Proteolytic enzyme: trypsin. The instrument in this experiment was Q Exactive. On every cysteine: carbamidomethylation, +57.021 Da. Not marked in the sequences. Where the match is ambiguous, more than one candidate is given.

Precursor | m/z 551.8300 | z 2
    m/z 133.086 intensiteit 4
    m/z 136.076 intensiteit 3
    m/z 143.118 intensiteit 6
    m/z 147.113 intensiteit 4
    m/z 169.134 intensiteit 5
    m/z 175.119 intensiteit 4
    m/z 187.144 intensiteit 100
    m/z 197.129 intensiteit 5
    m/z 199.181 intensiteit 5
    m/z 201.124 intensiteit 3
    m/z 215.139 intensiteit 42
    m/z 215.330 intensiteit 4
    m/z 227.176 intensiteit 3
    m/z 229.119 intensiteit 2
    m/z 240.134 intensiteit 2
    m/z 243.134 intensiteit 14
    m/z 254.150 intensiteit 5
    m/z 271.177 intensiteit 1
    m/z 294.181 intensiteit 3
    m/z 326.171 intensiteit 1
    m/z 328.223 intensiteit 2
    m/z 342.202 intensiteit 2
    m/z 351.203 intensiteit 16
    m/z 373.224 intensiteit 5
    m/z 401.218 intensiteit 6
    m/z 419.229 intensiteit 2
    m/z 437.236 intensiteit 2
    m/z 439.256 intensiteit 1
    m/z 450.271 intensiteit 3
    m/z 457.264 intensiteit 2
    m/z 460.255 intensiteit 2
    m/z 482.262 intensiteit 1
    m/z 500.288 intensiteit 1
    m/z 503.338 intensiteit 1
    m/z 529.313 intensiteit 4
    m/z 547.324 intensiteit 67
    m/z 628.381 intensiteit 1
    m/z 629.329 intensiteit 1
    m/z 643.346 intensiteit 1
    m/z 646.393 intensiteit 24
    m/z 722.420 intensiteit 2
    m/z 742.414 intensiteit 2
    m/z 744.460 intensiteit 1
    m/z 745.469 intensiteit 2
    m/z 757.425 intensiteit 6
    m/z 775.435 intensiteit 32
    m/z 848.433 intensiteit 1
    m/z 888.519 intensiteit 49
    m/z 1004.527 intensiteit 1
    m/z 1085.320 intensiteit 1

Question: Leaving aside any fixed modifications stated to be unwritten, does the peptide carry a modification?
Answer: No modification to report.

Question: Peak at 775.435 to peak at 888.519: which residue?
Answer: Gap 113.084: leucine or isoleucine (L/I), residue mass 113.084.

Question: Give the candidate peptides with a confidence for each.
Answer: TLIEVPVGFK - very strong, 99%

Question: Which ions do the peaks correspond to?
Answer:
| m/z | ion |
|---|---|
| 187.144 | a2 |
| 547.324 | y5 |
| 888.519 | y8 |
| 215.139 | b2 |
| 775.435 | y7 |
| 646.393 | y6 |
| 351.203 | y3 |
| 243.134 | int IE |
| 757.425 | y7-H2O |
| 401.218 | int PVGF |
| 199.181 | int LI-CO |
| 197.129 | b2-H2O |
| 254.150 | int PVG |
| 147.113 | y1 |
| 294.181 | y2 |
| 450.271 | y4 |
| 201.124 | int EV-CO |
| 227.176 | int LI |
| 342.202 | int IEV |
| 328.223 | b3 |
| 457.264 | b4 |
| 229.119 | int EV |
| 439.256 | b4-H2O |
| 326.171 | int EVP |

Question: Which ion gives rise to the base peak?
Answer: The peak at m/z 187.144 is a2: the first 2 residues (TL), charge 1+, minus CO.

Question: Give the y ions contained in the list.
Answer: y1, y2, y3, y4, y5, y6, y7 and y8.

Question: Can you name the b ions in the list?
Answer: b2, b3 and b4.